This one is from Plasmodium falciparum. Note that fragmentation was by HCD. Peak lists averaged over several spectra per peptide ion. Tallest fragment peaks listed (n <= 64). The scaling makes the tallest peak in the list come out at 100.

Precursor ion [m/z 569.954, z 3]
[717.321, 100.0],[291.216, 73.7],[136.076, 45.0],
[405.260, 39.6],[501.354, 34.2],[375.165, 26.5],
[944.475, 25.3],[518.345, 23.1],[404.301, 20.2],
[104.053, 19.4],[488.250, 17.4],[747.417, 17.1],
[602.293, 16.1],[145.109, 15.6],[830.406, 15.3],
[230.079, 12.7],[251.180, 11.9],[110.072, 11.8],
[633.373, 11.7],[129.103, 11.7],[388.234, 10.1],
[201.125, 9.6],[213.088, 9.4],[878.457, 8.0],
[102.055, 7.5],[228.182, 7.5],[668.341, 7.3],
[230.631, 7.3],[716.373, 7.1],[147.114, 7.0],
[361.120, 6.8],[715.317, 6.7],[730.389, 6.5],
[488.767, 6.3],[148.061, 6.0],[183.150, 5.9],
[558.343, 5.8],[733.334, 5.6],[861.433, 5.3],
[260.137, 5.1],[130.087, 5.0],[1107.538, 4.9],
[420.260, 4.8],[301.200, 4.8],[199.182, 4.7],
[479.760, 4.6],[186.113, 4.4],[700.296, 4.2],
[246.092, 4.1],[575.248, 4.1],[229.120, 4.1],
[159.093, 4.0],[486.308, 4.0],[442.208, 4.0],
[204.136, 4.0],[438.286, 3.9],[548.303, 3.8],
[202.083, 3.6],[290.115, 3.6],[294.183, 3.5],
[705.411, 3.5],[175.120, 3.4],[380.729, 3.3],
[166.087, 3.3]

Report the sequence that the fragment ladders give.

Precursor (3+) at m/z 569.954: neutral mass 1706.840 Da.

y series from the C-terminal end, starting value H2O + H+ (19.018):
y1 291.216: +272.198 = K(+144.10)
y2 405.260: +114.044 = N
y3 518.345: +113.085 = L/I
y4 633.373: +115.028 = D
y5 747.417: +114.044 = N
y6 878.457: +131.040 = M
Remainder from the last y ion to MH+: 829.39 = an unread stretch

We read the b series from the N-terminus, starting from a proton (1.007):
b1 260.137: +259.130 = D with the terminal +144.10
b2 375.165: +115.028 = D
b3 488.250: +113.085 = L/I
b4 602.293: +114.043 = N
b5 717.321: +115.028 = D
b6 830.406: +113.085 = L/I

The matched peptide is (+144.10)-DDINDIMNDLNK(+144.10), calculated mass 1706.839 Da. These steps cannot tell L from I.

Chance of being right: 99%
Annotated peaks: 104.053 imm M, 145.109 intact tag, 201.125 int DI-CO, 202.083 int ND-CO, 229.120 int DI, 230.079 int ND, 246.092 int MN, 260.137 b1, 291.216 y1, 361.120 int MND, 375.165 b2, 388.234 y2-NH3, 405.260 y2, 488.250 b3, 518.345 y3, 602.293 b4, 633.373 y4, 700.296 b5-NH3, 717.321 b5, 730.389 y5-NH3, 747.417 y5, 830.406 b6, 861.433 y6-NH3, 878.457 y6